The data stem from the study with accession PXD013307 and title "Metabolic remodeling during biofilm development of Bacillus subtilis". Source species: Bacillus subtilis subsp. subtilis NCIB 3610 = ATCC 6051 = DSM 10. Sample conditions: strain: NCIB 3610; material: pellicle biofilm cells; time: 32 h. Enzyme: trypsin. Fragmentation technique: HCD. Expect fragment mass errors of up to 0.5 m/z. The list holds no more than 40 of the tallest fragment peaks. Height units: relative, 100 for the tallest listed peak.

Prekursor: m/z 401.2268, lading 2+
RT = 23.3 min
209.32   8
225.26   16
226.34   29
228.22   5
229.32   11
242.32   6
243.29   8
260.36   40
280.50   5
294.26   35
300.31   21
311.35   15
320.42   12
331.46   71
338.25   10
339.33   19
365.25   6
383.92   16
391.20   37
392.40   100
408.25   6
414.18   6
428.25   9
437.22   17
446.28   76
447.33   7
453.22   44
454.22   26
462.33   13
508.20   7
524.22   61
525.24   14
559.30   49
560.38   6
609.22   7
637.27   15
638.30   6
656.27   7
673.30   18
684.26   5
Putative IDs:
1. QNLDALK - very high, 99%
Mods: none | Formula: C34H60N10O12 | Calculated mass: 800.4392 Da | Precursor error: -0.2 ppm | Matched intensity: 65% | Bonds covered: 5 of 6 | From protein: High-affinity zinc uptake system protein ZnuA (znuA, O34966) | Position in protein: 306-312 | Taxon: Bacillus subtilis | Precursor neutral mass: 800.439 Da | Residues the ladder does not order: L6-K7
Fragment matches:
* 225.26 = b(2)-H2O
* 242.32 = y(2)-H2O
* 243.29 = b(2) or y(2)-NH3
* 260.36 = y(2)
* 331.46 = y(3)
* 338.25 = b(3)-H2O
* 339.33 = b(3)-NH3
* 392.40 = prec-H2O++
* 428.25 = y(4)-H2O
* 446.28 = y(4)
* 447.33 = y(4) isotope
* 453.22 = b(4)-H2O
* 524.22 = b(5)-H2O
* 559.30 = y(5)
* 560.38 = y(5) isotope
* 637.27 = b(6)-H2O
* 656.27 = y(6)-NH3
* 673.30 = y(6)